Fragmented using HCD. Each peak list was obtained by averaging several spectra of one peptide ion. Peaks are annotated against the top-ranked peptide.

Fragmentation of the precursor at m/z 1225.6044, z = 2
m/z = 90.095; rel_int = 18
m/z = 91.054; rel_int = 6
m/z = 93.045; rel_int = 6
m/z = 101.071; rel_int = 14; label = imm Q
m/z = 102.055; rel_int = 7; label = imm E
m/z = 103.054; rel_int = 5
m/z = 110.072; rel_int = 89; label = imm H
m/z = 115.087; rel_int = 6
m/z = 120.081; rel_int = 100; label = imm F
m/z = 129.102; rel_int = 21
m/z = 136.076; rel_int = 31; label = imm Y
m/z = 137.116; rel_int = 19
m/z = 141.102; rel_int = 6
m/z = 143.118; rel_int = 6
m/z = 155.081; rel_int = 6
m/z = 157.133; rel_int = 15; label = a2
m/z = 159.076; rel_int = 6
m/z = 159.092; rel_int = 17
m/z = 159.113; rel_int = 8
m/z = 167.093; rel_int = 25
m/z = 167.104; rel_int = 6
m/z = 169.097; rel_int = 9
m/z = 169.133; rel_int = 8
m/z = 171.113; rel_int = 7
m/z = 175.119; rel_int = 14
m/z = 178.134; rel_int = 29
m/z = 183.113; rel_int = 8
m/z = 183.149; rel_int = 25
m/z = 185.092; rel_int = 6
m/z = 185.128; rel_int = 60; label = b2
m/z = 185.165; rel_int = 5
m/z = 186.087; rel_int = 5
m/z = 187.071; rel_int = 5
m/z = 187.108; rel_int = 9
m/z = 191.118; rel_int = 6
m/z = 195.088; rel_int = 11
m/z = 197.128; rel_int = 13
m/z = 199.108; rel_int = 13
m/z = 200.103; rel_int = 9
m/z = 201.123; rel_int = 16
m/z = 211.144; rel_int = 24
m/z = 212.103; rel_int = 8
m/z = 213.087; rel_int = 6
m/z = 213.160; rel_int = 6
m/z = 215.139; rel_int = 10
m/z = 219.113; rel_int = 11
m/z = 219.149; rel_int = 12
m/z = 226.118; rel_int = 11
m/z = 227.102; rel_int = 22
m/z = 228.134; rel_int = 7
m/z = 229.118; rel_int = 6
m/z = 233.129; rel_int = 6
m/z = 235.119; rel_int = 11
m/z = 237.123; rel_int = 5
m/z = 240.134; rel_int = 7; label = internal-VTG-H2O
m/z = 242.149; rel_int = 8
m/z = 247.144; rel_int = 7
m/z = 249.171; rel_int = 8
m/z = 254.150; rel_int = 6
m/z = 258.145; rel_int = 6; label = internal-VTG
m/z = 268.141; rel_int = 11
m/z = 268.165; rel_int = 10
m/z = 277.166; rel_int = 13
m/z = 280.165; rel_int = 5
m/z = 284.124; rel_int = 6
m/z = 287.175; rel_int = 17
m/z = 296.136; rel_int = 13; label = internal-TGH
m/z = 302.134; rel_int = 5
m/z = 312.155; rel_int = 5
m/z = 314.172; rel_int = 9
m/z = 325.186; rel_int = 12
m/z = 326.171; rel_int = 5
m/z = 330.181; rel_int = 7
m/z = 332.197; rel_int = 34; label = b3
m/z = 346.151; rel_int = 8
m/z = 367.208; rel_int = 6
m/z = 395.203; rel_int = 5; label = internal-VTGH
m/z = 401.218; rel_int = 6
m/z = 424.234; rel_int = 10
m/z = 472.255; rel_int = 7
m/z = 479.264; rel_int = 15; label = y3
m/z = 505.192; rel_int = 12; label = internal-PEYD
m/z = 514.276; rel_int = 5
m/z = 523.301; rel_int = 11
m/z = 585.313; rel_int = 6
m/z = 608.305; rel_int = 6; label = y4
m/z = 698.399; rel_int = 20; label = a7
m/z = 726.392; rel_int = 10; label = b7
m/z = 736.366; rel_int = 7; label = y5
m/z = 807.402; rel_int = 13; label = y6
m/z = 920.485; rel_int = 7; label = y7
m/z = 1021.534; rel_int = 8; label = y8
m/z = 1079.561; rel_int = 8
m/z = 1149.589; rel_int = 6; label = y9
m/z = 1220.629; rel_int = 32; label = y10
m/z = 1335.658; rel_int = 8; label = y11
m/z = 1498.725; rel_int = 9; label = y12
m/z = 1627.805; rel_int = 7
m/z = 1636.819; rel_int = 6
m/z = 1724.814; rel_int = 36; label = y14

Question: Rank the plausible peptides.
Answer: IAFVTGHPEYDAQTLAQEFFR[+10.0083]
Conf.: 99%
Alternative assignments: none close

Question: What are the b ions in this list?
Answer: b2, b3 and b7.

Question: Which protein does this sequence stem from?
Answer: Homoserine O-succinyltransferase (metAS, P07623), residues 229 to 249.